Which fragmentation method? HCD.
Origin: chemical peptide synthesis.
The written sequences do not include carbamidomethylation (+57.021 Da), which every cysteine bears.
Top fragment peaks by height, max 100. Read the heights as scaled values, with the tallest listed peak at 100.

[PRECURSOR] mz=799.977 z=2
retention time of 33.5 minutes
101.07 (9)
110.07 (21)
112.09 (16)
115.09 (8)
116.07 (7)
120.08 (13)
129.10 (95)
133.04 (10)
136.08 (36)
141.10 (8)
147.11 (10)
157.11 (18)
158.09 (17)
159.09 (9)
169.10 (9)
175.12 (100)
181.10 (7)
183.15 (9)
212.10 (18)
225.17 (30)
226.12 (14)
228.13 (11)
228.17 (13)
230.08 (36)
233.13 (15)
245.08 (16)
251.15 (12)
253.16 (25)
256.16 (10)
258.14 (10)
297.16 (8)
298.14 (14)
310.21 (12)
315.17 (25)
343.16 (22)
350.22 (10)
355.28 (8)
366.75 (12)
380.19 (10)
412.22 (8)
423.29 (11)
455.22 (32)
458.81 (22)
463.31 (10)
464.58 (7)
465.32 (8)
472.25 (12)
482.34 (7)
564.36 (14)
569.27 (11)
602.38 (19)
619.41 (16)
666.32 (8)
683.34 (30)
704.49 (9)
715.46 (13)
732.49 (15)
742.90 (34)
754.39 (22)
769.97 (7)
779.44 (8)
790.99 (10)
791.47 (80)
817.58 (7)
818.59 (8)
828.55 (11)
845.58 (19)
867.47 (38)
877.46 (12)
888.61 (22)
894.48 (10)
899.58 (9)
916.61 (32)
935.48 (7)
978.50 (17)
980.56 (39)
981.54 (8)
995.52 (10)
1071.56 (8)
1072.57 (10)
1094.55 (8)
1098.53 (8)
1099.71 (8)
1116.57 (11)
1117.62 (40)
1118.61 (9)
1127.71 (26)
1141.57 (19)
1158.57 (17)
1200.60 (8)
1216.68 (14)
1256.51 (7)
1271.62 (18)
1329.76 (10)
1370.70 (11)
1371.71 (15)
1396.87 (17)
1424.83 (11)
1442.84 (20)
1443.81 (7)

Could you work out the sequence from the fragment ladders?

From precursor m/z 799.977 and charge 2+, the neutral mass comes to 1597.939 Da.

The y ladder begins at 19.018 (water plus a proton) and is read from the C-terminus:
y1 175.12: +156.10 = R
y(n) 472.25: +297.13 = a gap, left open
y(n) 683.34: +211.09 = a mass that would fit N + P
y(n) 754.39: +71.05 = A
y(n) 867.47: +113.08 = L/I
y(n) 980.56: +113.09 = L/I
y(n) 1117.62: +137.06 = H
y(n) 1216.68: +99.06 = V
y(n) 1329.76: +113.08 = L/I
y(n) 1442.84: +113.08 = L/I
From the last y ion up to MH+: 156.11 = R

Start at 1.007 (a proton) and follow the b series from the N-terminus:
b(n) 482.34: +481.33 = a gap, left open
b(n) 619.41: +137.07 = H
b(n) 732.49: +113.08 = L/I
b(n) 845.58: +113.09 = L/I
b(n) 916.61: +71.03 = A
b(n) 1127.71: +211.10 = a mass that would fit N + P
b(n) 1424.83: +297.12 = a gap, left open
Delta (MH+ - H2O - last b): 156.11 = R

So far the sequence reads RLLVHLLA(211.10 Da)(297.12 Da)R, with masses in place of the unread parts. Any L could be I.

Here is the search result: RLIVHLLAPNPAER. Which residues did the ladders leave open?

PN accounts for the 211.10 gap (calc. 211.096).
PAE accounts for the 297.12 gap (calc. 297.132).
Peptide mass: 1597.942 Da (calculated).

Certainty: 0.99
Fragment assignments:
- 110.07: imm H
- 112.09: imm R-NH3
- 141.10: int. AP-CO
- 157.11: y1-H2O+
- 158.09: y1-NH3+
- 169.10: int. AP
- 175.12: y1+
- 212.10: int. PN
- 251.15: int. HL
- 253.16: b2-NH3+
- 298.14: int. PAE
- 350.22: int. IVH
- 355.28: a3+
- 380.19: int. APNP
- 423.29: b7++
- 455.22: y4-NH3+
- 458.81: b8++
- 463.31: int. LIVH
- 465.32: b4-NH3+
- 472.25: y4+
- 482.34: b4+
- 564.36: b10++
- 569.27: y5-NH3+
- 602.38: b5-NH3+
- 619.41: b5+
- 666.32: y6-NH3+
- 683.34: y6+
- 715.46: b6-NH3+
- 732.49: b6+
- 754.39: y7+
- 790.99: parent-H2O++
- 791.47: parent-NH3++
- 817.58: a7+
- 828.55: b7-NH3+
- 845.58: b7+
- 867.47: y8+
- 888.61: a8+
- 899.58: b8-NH3+
- 916.61: b8+
- 980.56: y9+
- 1099.71: a10+
- 1117.62: y10+
- 1127.71: b10+
- 1216.68: y11+
- 1329.76: y12+
- 1424.83: b13+
- 1442.84: y13+